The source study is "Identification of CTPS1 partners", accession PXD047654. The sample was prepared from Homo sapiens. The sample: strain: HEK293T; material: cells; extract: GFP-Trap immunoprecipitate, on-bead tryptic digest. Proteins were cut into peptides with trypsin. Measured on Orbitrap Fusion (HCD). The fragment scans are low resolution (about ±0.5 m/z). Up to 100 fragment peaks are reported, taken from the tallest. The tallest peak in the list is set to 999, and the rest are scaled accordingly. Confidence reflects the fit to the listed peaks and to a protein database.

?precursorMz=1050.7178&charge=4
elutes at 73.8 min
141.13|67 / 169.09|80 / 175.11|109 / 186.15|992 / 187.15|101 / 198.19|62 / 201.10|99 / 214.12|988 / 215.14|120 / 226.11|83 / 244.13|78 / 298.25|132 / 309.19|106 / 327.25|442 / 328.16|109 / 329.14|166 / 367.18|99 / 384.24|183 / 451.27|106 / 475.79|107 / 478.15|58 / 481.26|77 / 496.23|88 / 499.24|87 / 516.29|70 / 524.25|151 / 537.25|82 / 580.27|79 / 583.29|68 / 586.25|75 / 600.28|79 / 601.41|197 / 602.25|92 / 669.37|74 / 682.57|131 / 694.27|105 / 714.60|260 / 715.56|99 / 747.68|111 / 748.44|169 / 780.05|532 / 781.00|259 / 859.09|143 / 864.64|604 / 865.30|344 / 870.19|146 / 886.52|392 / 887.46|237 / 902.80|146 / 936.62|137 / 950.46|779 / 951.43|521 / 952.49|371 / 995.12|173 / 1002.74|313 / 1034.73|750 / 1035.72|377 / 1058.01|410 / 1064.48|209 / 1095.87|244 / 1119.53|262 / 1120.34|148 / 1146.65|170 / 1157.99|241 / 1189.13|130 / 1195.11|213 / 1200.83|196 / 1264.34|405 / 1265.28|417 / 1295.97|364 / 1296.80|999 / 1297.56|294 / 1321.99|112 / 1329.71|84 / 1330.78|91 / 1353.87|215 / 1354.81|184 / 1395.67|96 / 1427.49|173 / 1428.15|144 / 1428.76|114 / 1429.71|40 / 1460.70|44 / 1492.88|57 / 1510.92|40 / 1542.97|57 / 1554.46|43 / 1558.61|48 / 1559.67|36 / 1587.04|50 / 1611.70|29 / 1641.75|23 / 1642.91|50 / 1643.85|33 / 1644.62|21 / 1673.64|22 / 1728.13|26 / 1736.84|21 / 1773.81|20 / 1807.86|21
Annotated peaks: 175.11 is y1; 537.25 is y5; 950.46 is y9; 475.79 is y9²⁺; 1064.48 is y10; 601.41 is y11²⁺; 1330.78 is y12; 714.60 is y13²⁺; 1558.61 is y14; 780.05 is y14²⁺; 1673.64 is y15; 936.62 is y17²⁺; 1034.73 is y19²⁺; 1146.65 is y21²⁺; 1295.97 is y24²⁺; 864.64 is y24³⁺; 1353.87 is y25²⁺; 902.80 is y25³⁺; 995.12 is y27³⁺; 1642.91 is y30²⁺; 1095.87 is y30³⁺; 1119.53 is y31³⁺; 214.12 is b2; 327.25 is b3; 384.24 is b4; 1807.86 is b16; 1264.34 is b23²⁺; 1321.99 is b24²⁺; 309.19 is b3-H2O; 367.18 is b4-NH3; 186.15 is a2; 1329.71 is y36³⁺ or b12-H2O; 1427.49 is y26²⁺ or y13; 951.43 is y9 13C; 1559.67 is y14 13C
Leading candidate: NVLGW[+31.9898]QDANSTEFDPTTSHPVVVDMPEHNPGQMGGTM[+15.9949]R
Conf.: moderate
Also possible: NVLGW[+31.9898]QDANSTEFDPTTSHPVVVDMPEHNPGQM[+15.9949]GGTMR (very weak)
Precursor neutral mass: 4198.842 Da